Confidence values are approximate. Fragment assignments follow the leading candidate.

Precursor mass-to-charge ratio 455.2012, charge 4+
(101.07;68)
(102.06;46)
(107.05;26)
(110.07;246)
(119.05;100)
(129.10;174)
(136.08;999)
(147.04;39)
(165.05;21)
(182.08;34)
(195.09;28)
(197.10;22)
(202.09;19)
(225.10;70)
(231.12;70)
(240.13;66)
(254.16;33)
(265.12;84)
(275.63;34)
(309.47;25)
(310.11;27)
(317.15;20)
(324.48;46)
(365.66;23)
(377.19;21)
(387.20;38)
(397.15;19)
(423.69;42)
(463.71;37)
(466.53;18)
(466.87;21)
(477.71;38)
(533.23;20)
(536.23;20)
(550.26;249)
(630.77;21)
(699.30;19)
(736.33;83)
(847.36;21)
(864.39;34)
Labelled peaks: y1 at 182.08; y4 at 550.26; y4++ at 275.63; y6 at 736.33; y7 at 864.39; y11++ at 630.77; y12++ at 699.30; y12+++ at 466.53; b6++ at 365.66; b8++ at 477.71; y4-NH3 at 533.23; y7-NH3 at 847.36; y7-H2O++ at 423.69; y9-NH3++ at 536.23; a2 at 265.12; internal HG at 195.09; internal SH-CO at 197.10; internal SH at 225.10; internal PR at 254.16; internal HGN[+0.9840] at 310.11; internal HGN[+0.9840]S at 397.15; immonium Q at 101.07; immonium E at 102.06; immonium H at 110.07; immonium Y at 136.08; y12+++ M+1 at 466.87
Top candidate: YEKHGN[+0.9840]SHQGEPRDY, very likely, 95%
PTMs: deamidation on N6
Calculated monoisotopic mass: 1816.7765 Da
Precursor mass error: -0.4 ppm
Intensity explained: 77%
Backbone bonds with an ion: 7 of 14
From protein: Keratin, type I cytoskeletal 10 (KRT10, P13645)
Location: 182-196
Measured neutral mass: 1816.776 Da
Residues whose order the peaks leave open: Y1-K3, G5-N6, S7-H8, G10-E11, P12-D14

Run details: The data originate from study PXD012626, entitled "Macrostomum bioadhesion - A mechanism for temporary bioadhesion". Taxon: Macrostomum lignano. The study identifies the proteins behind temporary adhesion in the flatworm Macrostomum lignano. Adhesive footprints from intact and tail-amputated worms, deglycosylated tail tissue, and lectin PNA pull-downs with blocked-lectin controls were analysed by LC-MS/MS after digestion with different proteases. The sample: strain: DV1; material: adhesive footprints. The proteins were cleaved with chymotrypsin. The instrument was Q Exactive, and the fragmentation method was HCD.